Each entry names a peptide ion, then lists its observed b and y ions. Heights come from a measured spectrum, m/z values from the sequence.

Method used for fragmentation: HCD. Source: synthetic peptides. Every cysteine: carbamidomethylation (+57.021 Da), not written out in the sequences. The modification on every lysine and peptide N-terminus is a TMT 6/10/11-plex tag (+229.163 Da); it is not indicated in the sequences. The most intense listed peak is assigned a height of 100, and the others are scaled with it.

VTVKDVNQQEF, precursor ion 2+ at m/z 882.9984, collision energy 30
166.086 3 y1
295.129 1 y2
329.239 18 b1
423.187 4 y3
430.286 7 b2
501.323 49 b5++
529.355 6 b3
550.858 11 b6++
607.879 16 b7++
665.289 2 y5
671.908 36 b8++
735.938 66 b9++
764.357 3 y6
800.459 100 b10++
879.384 1 y7
886.613 6 b4
1001.640 12 b5
1100.708 6 b6
1214.751 5 b7
1236.642 6 y8
1335.711 3 y9
1342.809 4 b8
1436.758 8 y10

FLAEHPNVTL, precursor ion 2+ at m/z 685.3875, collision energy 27
233.150 1 y2
377.239 2 b1
414.234 7 b5++
462.761 3 b6++
490.323 1 b2
519.782 48 b7++
543.314 36 y5
561.360 2 b3
569.316 100 b8++
619.840 46 b9++
680.373 3 y6
690.402 15 b4
827.461 47 b5

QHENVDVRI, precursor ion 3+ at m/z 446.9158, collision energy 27
132.102 2 y1
248.147 57 b2++
288.203 8 y2
301.187 2 y5++
312.669 86 b3++
358.229 27 b1
369.690 100 b4++
387.271 99 y3
419.224 22 b5++
422.730 3 y7++
476.738 88 b6++
491.259 4 y8++
495.288 67 b2
502.298 54 y4
526.272 2 b7++
601.367 26 y5
624.330 8 b3
715.410 45 y6
738.373 3 b4
844.452 11 y7

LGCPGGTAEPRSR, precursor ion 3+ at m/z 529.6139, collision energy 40
175.119 19 y1
258.156 100 y4++
262.151 7 y2
322.677 1 y5++
343.254 11 b1
358.196 6 y6++
400.276 15 b2
408.720 5 y7++
418.252 1 y3
437.230 5 y8++
465.741 2 y9++
514.268 28 y10++
515.305 26 y4
560.306 79 b3
594.283 7 y11++
622.794 22 y12++
644.347 3 y5
657.359 1 b4
663.345 3 b11++
706.861 8 b12++
714.381 12 b5
771.402 19 b6
816.432 3 y7
872.450 11 b7
873.454 7 y8
930.475 5 y9
943.487 8 b8
1027.528 11 y10
1072.529 20 b9
1244.580 1 y12